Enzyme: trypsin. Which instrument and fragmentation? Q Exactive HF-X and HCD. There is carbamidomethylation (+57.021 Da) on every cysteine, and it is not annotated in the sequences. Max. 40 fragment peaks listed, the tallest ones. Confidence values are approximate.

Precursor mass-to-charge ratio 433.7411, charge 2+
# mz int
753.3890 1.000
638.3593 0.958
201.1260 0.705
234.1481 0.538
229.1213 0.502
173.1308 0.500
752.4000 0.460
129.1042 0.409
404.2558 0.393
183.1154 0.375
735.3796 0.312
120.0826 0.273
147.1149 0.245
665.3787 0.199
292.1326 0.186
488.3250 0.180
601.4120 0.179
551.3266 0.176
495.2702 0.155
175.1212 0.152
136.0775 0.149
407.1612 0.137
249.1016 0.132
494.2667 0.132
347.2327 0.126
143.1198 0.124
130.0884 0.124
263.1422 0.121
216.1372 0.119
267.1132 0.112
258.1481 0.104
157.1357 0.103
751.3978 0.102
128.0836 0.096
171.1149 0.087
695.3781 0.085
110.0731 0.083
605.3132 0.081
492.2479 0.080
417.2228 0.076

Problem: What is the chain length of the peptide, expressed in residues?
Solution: Peptide length = 8 residues.

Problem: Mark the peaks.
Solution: y1 at 147.1149, y2 at 234.1481, y3 at 347.2327, y4 at 404.2558, y5 at 551.3266, y6 at 638.3593, y7 at 753.3890, b2 at 229.1213, y1-H2O at 129.1042, y1-NH3 at 130.0884, y2-H2O at 216.1372, y7-H2O at 735.3796, a2 at 201.1260, internal GL-CO at 143.1198, internal GL at 171.1149, internal GLS at 258.1481, internal SFG at 292.1326, internal DSFG at 407.1612, immonium F at 120.0826

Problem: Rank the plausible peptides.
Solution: LDSFGLSK
Estimated confidence: near certain
Competing matches: none

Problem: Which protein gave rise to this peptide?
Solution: Cell shape-determining protein MreC (mreC, A0AAW9K013, Carnobacterium maltaromaticum), residues 249 to 256.

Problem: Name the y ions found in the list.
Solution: y1, y2, y3, y4, y5, y6 and y7.

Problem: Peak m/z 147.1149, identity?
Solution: The annotation at m/z 147.1149 is y1, which stands for the last residue (K), charge 1+.